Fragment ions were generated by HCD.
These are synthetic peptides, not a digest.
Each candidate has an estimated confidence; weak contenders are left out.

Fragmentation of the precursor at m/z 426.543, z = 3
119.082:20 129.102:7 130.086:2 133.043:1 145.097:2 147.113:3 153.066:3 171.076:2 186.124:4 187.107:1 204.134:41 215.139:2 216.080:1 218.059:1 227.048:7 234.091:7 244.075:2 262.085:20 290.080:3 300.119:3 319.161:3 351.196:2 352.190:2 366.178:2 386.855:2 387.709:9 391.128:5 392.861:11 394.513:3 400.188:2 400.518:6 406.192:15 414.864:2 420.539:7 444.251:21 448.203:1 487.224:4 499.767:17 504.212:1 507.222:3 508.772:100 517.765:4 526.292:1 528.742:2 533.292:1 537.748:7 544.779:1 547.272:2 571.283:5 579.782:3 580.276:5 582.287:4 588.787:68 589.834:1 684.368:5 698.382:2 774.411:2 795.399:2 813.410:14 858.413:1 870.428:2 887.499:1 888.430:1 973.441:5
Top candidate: TC[Carbamidomethyl]ELARVEDGK, secure, 99%
Mods: carbamidomethylation on C2 | Formula: C51H88N16O20S | Calculated mass: 1276.6082 Da | Backbone bonds with an ion: 10 of 10 | Measured neutral mass: 1276.607 Da | Residues whose order the peaks leave open: none
Assigned peaks:
129.10	y1-H2O+
130.09	y1-NH3+
133.04	C(cam) immonium
147.11	y1+
186.12	y2-H2O+
187.11	y2-NH3+
204.13	y2+
234.09	a2+
244.08	b2-H2O+
262.09	b2+
290.08	internal C[Carbamidomethyl]E
319.16	y3+
352.19	y6++
366.18	b6++
387.71	y7++
391.13	b3+
392.86	y10+++
420.54	precursor-H2O+++
444.25	y8++
448.20	y4+
499.77	y9-H2O++
504.21	b4+
508.77	y9++
528.74	b9-H2O++
537.75	b9++
547.27	y5+
579.78	y10-H2O++
580.28	y10-NH3++
588.79	y10++
774.41	y7+
887.50	y8+